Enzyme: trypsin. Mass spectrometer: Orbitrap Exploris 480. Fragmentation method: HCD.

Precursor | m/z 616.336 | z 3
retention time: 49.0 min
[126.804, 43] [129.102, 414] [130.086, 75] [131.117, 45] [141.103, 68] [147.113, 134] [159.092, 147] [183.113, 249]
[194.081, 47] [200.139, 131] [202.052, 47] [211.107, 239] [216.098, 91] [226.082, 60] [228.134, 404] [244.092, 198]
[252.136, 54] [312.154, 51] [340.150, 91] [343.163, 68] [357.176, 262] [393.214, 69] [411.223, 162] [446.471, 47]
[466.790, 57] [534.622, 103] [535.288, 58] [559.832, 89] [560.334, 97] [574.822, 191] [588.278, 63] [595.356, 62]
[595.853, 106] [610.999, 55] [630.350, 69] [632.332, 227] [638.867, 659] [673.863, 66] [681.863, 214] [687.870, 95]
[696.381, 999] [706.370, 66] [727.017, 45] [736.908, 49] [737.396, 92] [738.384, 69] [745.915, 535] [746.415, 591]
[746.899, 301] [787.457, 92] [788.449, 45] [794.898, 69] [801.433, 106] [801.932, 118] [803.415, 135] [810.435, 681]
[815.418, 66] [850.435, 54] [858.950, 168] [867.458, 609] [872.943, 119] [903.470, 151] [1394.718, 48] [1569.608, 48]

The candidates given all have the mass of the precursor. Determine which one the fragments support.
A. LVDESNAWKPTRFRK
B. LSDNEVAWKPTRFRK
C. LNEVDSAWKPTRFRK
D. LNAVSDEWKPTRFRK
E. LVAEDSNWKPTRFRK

C = LNEVDSAWKPTRFRK.

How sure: very strong, 99%
Explained peaks:
129.10 y1-H2O+
130.09 y1-NH3+
147.11 y1+
159.09 immonium W
200.14 a2+
211.11 b2-NH3+
216.10 int NE-CO
226.08 int NE-H2O
228.13 b2+
244.09 int NE
340.15 b3-NH3+
343.16 int NEV
357.18 b3+
466.79 y7++
559.83 y8++
560.33 y8++ M+1
595.36 y9++
630.35 y10-NH3++
638.87 y10++
687.87 y11-NH3++
696.38 y11++
736.91 y12-H2O++
737.40 y12-NH3++
745.92 y12++
746.42 y12++ M+1
787.46 y6-NH3+
801.43 y13-H2O++
801.93 y13-H2O++ M+1
810.44 y13++
858.95 y14-NH3++
867.46 y14++